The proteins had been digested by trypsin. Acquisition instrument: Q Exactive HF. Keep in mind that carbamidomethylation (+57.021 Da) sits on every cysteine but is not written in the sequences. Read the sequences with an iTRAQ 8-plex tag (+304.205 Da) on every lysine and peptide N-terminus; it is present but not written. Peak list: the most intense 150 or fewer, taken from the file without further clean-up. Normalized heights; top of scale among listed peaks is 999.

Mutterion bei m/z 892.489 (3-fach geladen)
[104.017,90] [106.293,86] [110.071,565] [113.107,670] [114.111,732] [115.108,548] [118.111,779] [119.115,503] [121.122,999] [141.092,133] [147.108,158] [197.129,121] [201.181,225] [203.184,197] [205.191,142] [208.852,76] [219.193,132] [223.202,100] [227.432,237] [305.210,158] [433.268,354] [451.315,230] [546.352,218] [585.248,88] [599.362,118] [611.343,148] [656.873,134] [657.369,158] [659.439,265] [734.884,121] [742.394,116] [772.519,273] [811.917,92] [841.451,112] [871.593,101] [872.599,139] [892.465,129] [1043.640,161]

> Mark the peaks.
451.315 is y1 | 611.343 is y2 | 742.394 is y3 | 841.451 is y4 | 433.268 is b1 | 546.352 is b2 | 659.439 is b3 | 772.519 is b4 | 871.593 is b5 | 1043.640 is b7 | 734.884 is b10²⁺ | 197.129 is int PV | 110.071 is imm. H | 305.210 is intact tag | 113.107 is reporter | 114.111 is reporter | 115.108 is reporter | 118.111 is reporter | 119.115 is reporter | 121.122 is reporter

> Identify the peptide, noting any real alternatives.
QLILVGDHCQLGPVVMCK
Conf.: almost certain
Lower-ranked matches: none

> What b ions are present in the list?
b1, b2, b3, b4, b5, b7 and b10.

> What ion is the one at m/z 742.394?
At m/z 742.394 the ion is y3, which denotes the last 3 residues (MCK), charge 1+.

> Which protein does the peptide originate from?
Regulator of nonsense transcripts 1 (A0A8C2NSR8), residues 734 to 751 (other genes whose proteins hold it: 2).